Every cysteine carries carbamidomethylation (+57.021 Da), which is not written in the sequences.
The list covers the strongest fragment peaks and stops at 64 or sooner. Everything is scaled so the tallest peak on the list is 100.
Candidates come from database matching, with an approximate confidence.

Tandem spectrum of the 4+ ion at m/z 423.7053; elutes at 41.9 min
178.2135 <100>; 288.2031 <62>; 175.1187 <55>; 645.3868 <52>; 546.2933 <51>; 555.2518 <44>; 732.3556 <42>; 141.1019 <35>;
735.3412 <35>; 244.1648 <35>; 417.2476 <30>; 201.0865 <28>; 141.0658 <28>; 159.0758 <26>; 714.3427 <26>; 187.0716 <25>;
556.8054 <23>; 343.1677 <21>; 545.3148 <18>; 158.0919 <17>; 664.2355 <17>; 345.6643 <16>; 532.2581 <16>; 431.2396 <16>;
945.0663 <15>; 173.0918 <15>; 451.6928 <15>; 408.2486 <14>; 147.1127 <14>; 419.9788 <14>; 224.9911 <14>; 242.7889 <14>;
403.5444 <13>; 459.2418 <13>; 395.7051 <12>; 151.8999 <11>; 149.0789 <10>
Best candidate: GERPDYK(+114.04)GEEELR (prob. 0.99)
Modified residues: a diglycine remnant of ubiquitin on K7
Calculated monoisotopic mass: 1690.7911 Da
Precursor mass error: +0.6 ppm
Matched intensity: 40%
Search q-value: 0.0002
Source protein: Serine/arginine repetitive matrix protein 2 (SRRM2, Q9UQ35)
Location: 31-43
Organism: Homo sapiens
Precursor neutral mass: 1690.792 Da
Stretches of unproven order: G1-E2, P4-D5, Y6-K7, G8-E9
Ion assignments: y1-NH3 158.0919, a2 159.0758, y1 175.1187, b2 187.0716, y2 288.2031, b3 343.1677, y3 417.2476, y4 546.2933, b5 555.2518, y6-H2O 714.3427, y6 732.3556

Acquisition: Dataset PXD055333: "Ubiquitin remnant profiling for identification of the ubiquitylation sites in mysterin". The sample comes from Homo sapiens. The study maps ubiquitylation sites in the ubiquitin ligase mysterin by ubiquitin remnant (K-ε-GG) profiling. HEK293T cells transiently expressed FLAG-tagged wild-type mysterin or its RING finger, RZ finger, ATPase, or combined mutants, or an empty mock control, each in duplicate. Sample details: strain: HEK293T; material: cells; extract: K-ε-GG ubiquitin remnant peptide enrichment. Digestion of the proteins employed trypsin. Instrument = Orbitrap Fusion Lumos; fragmentation = HCD.